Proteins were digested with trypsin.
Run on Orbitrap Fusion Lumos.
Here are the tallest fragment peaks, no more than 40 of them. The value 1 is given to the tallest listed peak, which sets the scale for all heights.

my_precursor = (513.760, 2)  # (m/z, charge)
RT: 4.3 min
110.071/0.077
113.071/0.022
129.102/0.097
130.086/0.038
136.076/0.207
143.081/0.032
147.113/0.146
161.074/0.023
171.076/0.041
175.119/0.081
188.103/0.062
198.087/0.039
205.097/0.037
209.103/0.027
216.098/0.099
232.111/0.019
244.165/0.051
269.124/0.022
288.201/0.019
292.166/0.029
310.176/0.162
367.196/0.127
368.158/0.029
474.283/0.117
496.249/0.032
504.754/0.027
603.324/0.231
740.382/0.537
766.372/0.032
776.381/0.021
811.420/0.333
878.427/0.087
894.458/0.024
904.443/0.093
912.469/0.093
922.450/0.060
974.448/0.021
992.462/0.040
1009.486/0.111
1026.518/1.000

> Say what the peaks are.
{"175.119": "y1", "288.201": "y2", "474.283": "y3", "603.324": "y4", "740.382": "y5", "811.420": "y6", "912.469": "y7", "216.098": "b2", "894.458": "y7-H2O", "198.087": "b2-H2O", "269.124": "b3-H2O", "188.103": "a2", "504.754": "parent-H2O²⁺", "209.103": "int. AH", "110.071": "H immonium"}

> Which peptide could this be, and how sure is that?
NTAHEWIR, 0.99

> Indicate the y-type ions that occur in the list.
y1, y2, y3, y4, y5, y6 and y7.

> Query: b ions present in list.
b2.

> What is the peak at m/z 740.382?
For m/z 740.382, the assignment is y5: the last 5 residues (HEWIR), charge 1+.

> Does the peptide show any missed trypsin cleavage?
Zero.